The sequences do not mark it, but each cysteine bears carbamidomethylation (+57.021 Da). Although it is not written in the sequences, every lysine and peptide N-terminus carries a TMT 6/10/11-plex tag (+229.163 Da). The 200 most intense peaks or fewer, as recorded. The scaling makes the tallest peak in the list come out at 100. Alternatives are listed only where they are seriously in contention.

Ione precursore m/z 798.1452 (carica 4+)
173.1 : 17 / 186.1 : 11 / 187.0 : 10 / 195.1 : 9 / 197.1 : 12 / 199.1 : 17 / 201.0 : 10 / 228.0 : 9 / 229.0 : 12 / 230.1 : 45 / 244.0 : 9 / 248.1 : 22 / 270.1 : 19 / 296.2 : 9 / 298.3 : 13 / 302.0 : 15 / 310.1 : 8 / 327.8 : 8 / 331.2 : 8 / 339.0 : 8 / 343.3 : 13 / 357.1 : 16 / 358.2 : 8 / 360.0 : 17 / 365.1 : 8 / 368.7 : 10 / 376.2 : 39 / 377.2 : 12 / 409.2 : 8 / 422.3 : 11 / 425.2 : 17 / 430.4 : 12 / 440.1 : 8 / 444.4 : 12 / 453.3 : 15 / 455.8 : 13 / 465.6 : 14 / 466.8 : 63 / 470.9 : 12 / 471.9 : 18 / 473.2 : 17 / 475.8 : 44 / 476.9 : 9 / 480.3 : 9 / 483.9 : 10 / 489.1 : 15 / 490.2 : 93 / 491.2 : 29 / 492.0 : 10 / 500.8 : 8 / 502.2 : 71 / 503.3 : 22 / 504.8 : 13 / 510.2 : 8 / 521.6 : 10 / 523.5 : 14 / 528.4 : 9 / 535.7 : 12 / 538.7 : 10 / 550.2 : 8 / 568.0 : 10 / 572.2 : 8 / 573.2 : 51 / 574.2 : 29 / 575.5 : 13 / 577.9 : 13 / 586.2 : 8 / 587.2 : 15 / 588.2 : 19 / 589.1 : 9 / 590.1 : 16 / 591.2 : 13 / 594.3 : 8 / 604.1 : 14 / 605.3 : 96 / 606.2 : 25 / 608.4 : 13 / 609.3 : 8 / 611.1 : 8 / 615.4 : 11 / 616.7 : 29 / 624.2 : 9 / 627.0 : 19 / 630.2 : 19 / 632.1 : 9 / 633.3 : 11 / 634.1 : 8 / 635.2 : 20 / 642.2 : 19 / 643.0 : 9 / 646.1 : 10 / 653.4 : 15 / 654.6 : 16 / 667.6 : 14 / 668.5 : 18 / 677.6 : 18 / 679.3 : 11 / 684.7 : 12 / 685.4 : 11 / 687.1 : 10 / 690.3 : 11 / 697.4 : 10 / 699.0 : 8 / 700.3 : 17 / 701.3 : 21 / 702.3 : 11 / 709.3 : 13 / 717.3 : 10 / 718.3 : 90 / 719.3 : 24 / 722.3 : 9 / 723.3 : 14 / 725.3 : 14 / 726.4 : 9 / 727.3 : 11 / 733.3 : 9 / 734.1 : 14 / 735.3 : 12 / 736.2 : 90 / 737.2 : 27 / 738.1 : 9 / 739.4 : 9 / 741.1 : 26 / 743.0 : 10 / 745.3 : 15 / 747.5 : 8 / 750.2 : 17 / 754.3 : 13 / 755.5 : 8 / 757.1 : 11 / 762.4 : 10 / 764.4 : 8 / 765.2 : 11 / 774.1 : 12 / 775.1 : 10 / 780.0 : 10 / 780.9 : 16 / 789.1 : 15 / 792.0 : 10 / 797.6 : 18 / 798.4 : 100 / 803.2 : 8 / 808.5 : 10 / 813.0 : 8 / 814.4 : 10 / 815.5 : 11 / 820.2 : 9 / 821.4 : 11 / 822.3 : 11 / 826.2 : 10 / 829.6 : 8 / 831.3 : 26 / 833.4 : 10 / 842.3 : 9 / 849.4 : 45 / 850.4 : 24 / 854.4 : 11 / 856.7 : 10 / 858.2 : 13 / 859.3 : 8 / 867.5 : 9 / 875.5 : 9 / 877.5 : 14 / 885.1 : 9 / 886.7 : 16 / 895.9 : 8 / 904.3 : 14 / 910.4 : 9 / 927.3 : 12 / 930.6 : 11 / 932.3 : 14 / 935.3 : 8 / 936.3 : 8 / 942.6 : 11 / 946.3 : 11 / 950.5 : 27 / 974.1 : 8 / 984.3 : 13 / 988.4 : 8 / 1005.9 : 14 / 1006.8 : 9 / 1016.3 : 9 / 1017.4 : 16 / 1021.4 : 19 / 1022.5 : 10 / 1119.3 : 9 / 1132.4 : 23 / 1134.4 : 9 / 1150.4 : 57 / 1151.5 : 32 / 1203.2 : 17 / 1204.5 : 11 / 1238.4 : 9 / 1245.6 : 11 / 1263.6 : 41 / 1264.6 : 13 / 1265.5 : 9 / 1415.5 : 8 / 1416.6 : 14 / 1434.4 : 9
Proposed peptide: unidentified

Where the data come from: The sample analysed here came from Homo sapiens. Sample conditions: material: liver biopsy; clinical group: chronic hepatitis C virus infection; treatment: before and after direct-acting antiviral therapy mixed in TMT plex. The instrument in this experiment was Orbitrap Fusion. The fragment scans are low resolution (about ±0.5 m/z).